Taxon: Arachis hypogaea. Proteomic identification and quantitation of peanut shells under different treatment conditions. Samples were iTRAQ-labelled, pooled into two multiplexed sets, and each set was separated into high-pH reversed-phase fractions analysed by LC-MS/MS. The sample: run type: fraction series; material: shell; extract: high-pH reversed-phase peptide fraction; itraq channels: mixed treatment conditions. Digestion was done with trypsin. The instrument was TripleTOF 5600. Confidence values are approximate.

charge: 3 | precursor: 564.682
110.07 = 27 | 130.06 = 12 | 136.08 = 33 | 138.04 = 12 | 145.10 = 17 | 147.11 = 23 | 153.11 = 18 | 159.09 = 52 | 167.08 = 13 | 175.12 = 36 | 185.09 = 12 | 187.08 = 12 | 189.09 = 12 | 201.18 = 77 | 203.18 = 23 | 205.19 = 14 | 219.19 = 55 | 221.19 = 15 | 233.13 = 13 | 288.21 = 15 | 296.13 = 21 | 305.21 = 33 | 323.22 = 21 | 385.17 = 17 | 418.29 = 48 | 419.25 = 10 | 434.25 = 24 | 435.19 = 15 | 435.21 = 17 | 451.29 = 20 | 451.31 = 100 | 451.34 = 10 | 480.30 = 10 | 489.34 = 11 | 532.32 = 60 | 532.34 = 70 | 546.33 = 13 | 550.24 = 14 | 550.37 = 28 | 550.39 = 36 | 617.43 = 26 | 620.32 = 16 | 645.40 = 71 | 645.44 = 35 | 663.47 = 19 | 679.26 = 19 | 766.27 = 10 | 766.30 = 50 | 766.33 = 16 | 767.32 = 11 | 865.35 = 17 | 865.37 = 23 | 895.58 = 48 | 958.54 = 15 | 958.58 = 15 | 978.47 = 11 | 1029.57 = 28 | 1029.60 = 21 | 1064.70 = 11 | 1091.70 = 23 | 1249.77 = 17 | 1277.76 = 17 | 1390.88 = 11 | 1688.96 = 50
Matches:
1. (itraq8)-INLPSEAIVK(itraq8): high
Modified residues: an iTRAQ 8-plex tag on the N-terminus and an iTRAQ 8-plex tag on K10 | Formula: C63[13C]14H134N18[15N]2O21 | Calculated mass: 1691.0443 Da | Observed mass: 1691.024 Da | Stretches of unproven order: L3-E6
Peaks accounted for: 385.17 [int(PSEA)], 418.29 [b1], 451.31 [y1], 532.34 [b2], 550.39 [y2], 617.43 [a3], 663.47 [y3], 958.54 [b6], 1029.60 [b7]